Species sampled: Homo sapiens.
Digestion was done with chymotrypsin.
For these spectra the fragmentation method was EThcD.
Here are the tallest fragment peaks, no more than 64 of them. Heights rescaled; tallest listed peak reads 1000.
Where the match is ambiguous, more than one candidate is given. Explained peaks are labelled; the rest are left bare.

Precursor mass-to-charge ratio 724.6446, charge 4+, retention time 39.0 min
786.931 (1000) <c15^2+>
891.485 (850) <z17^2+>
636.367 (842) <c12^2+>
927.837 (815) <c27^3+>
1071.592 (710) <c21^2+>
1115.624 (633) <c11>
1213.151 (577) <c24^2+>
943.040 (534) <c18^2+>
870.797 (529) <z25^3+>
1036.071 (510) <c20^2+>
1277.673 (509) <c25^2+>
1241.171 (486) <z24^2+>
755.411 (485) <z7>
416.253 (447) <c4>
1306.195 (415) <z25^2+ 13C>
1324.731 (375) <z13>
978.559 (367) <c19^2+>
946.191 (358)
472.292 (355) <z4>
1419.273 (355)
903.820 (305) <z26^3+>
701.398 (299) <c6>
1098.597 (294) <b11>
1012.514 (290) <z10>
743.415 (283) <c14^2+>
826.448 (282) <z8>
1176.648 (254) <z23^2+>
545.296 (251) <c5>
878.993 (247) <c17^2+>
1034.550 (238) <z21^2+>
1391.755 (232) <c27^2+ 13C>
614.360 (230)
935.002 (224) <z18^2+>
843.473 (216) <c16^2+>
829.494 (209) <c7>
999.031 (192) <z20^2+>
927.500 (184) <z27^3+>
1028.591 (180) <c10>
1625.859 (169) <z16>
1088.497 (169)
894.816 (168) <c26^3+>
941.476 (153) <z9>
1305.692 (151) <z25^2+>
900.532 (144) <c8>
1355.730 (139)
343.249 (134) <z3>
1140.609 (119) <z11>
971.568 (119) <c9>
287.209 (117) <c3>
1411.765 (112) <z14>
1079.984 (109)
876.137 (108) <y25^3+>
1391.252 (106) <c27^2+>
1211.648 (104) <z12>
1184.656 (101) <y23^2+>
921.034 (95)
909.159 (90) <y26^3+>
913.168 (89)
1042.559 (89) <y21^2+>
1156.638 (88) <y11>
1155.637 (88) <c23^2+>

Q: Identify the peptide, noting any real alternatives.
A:
1. VAVEERKAAGSRDVSLAKADAAPDEKVL | 99%

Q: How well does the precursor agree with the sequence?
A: A theoretical m/z of 724.6438 puts the error at +1.1 ppm.

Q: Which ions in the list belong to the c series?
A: c3, c4, c5, c6, c7, c8, c9, c10, c11, c12, c14, c15, c16, c17, c18, c19, c20, c21, c23, c24, c25, c26 and c27.